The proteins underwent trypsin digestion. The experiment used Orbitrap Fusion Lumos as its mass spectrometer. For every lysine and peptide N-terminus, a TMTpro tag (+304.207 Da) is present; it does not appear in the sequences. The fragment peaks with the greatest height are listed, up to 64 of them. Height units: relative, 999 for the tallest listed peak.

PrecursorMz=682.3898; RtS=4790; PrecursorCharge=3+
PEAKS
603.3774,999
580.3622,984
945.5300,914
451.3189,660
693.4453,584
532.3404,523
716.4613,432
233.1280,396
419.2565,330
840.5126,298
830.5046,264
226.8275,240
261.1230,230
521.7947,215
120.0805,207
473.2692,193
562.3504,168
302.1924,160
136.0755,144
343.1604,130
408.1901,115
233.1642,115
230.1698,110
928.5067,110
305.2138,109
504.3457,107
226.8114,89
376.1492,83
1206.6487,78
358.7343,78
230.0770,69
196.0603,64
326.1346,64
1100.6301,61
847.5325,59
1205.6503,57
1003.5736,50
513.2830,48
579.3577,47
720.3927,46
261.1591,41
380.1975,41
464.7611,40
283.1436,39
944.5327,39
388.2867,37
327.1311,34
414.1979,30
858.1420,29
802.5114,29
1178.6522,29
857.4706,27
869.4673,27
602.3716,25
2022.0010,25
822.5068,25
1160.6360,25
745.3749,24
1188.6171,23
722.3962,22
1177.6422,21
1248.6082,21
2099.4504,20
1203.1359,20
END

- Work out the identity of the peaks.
    451.3189 y1
  580.3622 y2
  693.4453 y3
  840.5126 y4
  1003.5736 y5
  1100.6301 y6
  419.2565 b1
  532.3404 b2
  603.3774 b3
  716.4613 b4
  830.5046 b5
  945.5300 b6
  1205.6503 b8
  562.3504 y2-H2O
  822.5068 y4-H2O
  928.5067 b6-NH3
  1188.6171 b8-NH3
  504.3457 a2
  802.5114 a5
  230.0770 internal-ND
  233.1280 internal-PY-CO
  233.1642 internal-FI-CO
  261.1230 internal-PY
  261.1591 internal-FI
  327.1311 internal-NDP
  343.1604 internal-LND
  376.1492 internal-DPY
  408.1901 internal-PYF
  414.1979 internal-ALND
  120.0805 immonium F
  136.0755 immonium Y
  305.2138 tag ion
  1206.6487 b8 isotope

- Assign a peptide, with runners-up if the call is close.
  NIALNDPYFIEK 0.99

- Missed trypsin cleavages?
  Zero.

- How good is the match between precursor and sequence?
  The calculated m/z is 682.3903, so the error is -0.7 ppm.

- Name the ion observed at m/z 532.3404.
  Ion b2 is the peak at m/z 532.3404: the first 2 residues (NI), charge 1+.